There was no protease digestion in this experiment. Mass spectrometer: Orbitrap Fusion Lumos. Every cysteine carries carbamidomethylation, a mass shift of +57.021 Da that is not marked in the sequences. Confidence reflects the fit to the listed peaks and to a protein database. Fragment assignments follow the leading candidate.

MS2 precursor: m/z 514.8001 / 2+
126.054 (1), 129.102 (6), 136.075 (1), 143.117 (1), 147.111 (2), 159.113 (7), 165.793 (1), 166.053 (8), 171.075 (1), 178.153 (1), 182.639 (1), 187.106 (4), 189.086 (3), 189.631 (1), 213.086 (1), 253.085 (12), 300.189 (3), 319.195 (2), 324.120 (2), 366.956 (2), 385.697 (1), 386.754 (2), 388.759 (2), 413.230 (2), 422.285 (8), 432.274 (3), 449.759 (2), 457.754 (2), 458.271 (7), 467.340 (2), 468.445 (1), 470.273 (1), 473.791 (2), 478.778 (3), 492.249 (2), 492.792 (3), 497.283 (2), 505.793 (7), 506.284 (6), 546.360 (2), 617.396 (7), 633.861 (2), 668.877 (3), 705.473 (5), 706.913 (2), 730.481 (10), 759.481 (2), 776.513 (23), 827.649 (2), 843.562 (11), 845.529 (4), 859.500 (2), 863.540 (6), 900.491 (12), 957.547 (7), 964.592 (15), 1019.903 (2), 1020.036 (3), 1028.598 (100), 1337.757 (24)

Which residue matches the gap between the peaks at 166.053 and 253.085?
gap=87.032; residue=serine (S); residue mass=87.032

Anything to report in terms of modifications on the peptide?
Yes, modified as follows: oxidation on M9.

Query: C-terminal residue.
Methionine, written M.

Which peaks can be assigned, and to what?
b7: 776.51
y2: 253.09
y8: 900.49
y1: 166.05
prec-H2O++: 505.79
prec-NH3++: 506.28
b8: 863.54
b6: 705.47
b8-H2O: 845.53
b8++: 432.27
y2-CH4SO: 189.09
b7-NH3: 759.48
b7++: 388.76
y3: 324.12

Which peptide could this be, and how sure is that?
  KPRLPLASM(ox) - almost certain, 99%
Likely co-fragmented peptide: SVIIAKVTAK, 2+, precursor 515.34. Ions: y1 147.11, b2 187.11, b3 300.19, y3 319.20, y5 546.36, y6 617.40, y7 730.48, y8 843.56